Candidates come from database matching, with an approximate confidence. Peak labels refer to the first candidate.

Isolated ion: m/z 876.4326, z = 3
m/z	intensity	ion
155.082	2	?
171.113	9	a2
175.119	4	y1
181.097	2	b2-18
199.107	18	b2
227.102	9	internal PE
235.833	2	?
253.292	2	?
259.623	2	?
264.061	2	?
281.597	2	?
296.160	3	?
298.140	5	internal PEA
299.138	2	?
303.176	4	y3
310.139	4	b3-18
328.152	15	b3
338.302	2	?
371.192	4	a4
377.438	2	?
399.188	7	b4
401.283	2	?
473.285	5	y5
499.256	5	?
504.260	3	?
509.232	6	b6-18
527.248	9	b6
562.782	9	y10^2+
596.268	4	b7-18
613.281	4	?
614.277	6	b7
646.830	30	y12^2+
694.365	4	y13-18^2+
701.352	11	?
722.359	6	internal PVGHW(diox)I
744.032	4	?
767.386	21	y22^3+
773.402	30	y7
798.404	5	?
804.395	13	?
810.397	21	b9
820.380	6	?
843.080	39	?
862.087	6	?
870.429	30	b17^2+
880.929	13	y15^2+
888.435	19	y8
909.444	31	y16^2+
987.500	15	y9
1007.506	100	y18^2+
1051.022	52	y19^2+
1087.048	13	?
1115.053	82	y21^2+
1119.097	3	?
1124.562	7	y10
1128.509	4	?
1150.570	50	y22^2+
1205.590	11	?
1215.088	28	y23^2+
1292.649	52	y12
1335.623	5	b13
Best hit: TPEAGASPVGHW(diox)IPAHVDHYGLGAR
Estimated probability: 0.85
Also possible: other - 0.15
Chemical formula: C117H171N35O35; Calculated monoisotopic mass: 2626.2677 Da; Cleavages seen: 15 of 24; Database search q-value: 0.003; Observed mass: 2626.276 Da; Stretches of unproven order: T1-P2, G5-A6, P8-V9, H11-I13, P14-A15, H19-Y20, G21-L22, G23-A24

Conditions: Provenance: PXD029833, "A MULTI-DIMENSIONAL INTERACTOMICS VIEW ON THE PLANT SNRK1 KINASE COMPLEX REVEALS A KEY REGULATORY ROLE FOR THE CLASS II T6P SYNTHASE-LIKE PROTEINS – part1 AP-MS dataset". Biological source: Arabidopsis thaliana. Digestion: trypsin.